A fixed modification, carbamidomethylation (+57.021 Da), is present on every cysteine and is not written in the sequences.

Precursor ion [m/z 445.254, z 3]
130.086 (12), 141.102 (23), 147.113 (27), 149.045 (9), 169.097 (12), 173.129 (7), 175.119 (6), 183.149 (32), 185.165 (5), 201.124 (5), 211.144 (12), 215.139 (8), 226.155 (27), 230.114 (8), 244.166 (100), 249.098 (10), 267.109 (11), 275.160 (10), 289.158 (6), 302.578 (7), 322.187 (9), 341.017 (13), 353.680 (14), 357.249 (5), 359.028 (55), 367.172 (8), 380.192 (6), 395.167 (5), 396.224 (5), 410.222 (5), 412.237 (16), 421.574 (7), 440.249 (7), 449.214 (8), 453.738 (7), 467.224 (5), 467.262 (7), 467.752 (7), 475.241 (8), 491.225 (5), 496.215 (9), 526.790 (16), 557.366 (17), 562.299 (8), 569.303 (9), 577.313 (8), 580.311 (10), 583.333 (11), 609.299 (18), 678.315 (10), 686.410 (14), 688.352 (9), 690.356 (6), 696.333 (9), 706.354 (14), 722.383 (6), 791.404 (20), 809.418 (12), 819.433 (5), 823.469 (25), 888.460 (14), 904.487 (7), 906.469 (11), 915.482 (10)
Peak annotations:
m/z 244.166: y2
m/z 226.155: y2-H2O
m/z 147.113: y1
m/z 823.469: y7
m/z 141.102: a2
m/z 557.366: y5
m/z 412.237: y7²⁺
m/z 526.790: y9²⁺
m/z 706.354: int. PLTQHE
m/z 686.410: y6
m/z 169.097: b2
m/z 130.086: y1-NH3
m/z 583.333: y10²⁺
m/z 496.215: int. TQHE
m/z 577.313: int. PLTQH
m/z 367.172: int. TQH
m/z 421.574: y11³⁺
m/z 467.752: y8-NH3²⁺
m/z 440.249: int. PLTQ
m/z 467.262: y8-H2O²⁺
m/z 380.192: b7-H2O²⁺
m/z 357.249: y3
m/z 395.167: int. QHE
m/z 467.224: int. HEIS
Best candidate: APLTQHEISLPK, probability 0.99
PTMs: none | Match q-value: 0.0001 | Source protein: Indole-3-acetate beta-glucosyltransferase (KK1_037009, A0A151RGP2) | Residues: 155-166 | Organism: Cajanus cajan | Residues the ladder does not order: T4-Q5, I8-S9

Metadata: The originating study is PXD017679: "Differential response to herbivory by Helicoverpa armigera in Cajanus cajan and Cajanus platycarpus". The sample comes from Cajanus cajan. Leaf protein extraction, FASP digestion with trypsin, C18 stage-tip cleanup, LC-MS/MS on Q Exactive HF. Conditions of this sample: material: leaf. The proteins were cleaved with trypsin. The mass spectrometer used for acquisition was Q Exactive HF.